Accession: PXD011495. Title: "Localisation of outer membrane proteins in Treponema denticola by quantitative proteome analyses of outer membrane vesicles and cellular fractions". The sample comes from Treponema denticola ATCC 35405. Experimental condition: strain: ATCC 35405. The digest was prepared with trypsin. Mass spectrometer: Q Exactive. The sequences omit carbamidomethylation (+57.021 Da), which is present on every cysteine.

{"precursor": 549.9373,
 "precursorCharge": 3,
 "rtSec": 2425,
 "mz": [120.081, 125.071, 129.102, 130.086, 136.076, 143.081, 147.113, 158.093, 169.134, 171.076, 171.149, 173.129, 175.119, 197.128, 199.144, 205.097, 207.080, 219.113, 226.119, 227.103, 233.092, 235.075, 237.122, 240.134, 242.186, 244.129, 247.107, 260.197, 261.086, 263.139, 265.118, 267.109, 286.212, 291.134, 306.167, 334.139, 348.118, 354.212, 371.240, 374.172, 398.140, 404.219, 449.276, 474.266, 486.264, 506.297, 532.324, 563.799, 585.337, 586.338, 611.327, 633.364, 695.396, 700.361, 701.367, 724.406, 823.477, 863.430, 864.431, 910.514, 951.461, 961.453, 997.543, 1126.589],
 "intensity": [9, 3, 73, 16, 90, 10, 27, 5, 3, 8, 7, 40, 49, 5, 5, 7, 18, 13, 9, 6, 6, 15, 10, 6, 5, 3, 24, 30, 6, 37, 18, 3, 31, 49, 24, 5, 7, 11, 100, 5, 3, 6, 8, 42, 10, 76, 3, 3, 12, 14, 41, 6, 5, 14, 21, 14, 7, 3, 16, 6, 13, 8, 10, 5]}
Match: YDDKESSVIHGIER
Match confidence: 99%
PTMs: none; Elemental formula: C70H110N20O26; Calculated mass: 1646.7900 Da; Mass error: +0.0 ppm; Bonds covered: 8 of 13; Protein: Small ribosomal subunit protein uS8 (rpsH, Q73PL8); Position in protein: 66-79; Organism: Treponema denticola; Measured neutral mass: 1646.790 Da
Matched peaks:
  136.076 immonium Y
  175.119 y1
  474.266 y4
  611.327 y5
  306.167 y5++
  724.406 y6
  997.543 y9
  823.477 y7
  910.514 y8
  261.086 b2-H2O
  158.093 y1-NH3
  1126.589 y10
  563.799 y10++